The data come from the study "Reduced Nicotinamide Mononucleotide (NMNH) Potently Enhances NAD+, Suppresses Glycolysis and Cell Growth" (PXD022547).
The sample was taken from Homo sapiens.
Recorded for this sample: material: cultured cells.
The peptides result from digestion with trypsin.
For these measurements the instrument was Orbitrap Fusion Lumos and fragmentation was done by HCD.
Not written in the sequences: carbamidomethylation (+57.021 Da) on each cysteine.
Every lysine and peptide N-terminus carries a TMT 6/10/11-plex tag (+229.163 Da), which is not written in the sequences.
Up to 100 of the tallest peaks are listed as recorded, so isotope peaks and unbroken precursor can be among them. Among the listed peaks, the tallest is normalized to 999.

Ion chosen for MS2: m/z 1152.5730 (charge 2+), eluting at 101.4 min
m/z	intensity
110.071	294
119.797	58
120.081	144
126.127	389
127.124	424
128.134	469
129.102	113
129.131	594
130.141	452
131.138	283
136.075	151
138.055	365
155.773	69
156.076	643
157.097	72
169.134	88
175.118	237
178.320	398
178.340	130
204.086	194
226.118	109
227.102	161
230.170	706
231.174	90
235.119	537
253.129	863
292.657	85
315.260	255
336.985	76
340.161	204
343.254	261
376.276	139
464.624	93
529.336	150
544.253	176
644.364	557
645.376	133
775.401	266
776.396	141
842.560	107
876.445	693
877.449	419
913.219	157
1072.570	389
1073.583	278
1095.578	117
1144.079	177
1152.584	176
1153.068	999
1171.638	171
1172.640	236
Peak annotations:
253.129  y(2)
230.170  cleaved tag
876.445  b(5)
156.076  y(1)
129.131  reporter ion
644.364  b(3)
235.119  y(2)-H2O
128.134  reporter ion
130.141  reporter ion
127.124  reporter ion
877.449  b(5) isotope
126.127  reporter ion
1072.570  b(7)
110.071  H immonium
131.138  reporter ion
1073.583  b(7) isotope
775.401  b(4)
343.254  b(1)
315.260  a(1)
1172.640  b(8) isotope
340.161  y(3)
544.253  y(5)
1171.638  b(8)
529.336  b(2)
120.081  F immonium
129.102  internal VG-CO
231.174  cleaved tag isotope
157.097  internal VG
Rank 1: IWDMTPVVGCSLATGFSPH - 99%
Calculated monoisotopic mass: 2303.1282 Da | Intensity explained: 70% | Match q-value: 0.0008 | From protein: WD repeat and FYVE domain-containing protein 1 (WDFY1, Q8IWB7) | Residues: 392-410 | Species: Homo sapiens | Precursor neutral mass: 2303.131 Da | Order not fixed by the main ion series: P6-V7, G9-T14, G15-F16